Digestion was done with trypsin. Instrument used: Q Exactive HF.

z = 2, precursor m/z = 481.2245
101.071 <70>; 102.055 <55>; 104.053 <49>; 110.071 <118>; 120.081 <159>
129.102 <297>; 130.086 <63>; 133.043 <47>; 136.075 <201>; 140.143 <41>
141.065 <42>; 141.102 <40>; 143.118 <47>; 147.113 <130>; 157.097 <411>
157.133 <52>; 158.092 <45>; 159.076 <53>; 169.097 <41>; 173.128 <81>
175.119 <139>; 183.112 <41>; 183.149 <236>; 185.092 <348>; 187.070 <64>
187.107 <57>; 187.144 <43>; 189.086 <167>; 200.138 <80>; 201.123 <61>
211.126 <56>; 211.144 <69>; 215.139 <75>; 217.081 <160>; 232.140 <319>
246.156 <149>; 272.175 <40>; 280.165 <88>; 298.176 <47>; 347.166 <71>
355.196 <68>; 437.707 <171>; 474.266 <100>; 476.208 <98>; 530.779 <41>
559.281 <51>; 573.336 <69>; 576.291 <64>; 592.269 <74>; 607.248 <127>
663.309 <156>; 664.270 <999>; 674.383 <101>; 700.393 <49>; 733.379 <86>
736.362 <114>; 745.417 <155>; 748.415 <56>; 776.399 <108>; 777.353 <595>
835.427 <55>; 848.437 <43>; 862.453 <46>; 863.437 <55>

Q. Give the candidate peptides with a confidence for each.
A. SPLGMEDGR
Confidence in the match: 0.99

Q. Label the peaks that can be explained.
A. {"102.06": "imm. E", "104.05": "imm. M", "157.10": "a2", "158.09": "y1-NH3", "175.12": "y1", "183.15": "internal-PL-CO", "185.09": "b2", "211.14": "internal-PL", "232.14": "y2", "280.17": "b3-H2O", "298.18": "b3", "347.17": "y3", "355.20": "b4", "437.71": "y8++", "476.21": "y4", "607.25": "y5", "664.27": "y6", "777.35": "y7"}

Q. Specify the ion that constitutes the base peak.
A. That's y6 at m/z 664.270, in other words the last 6 residues (GMEDGR), charge 1+.

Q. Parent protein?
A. Uncharacterized protein LOC116289133 (LOC116289133, A0A6P8H652, Actinia tenebrosa), residues 672 to 680; it is shared, with other genes numbering 2.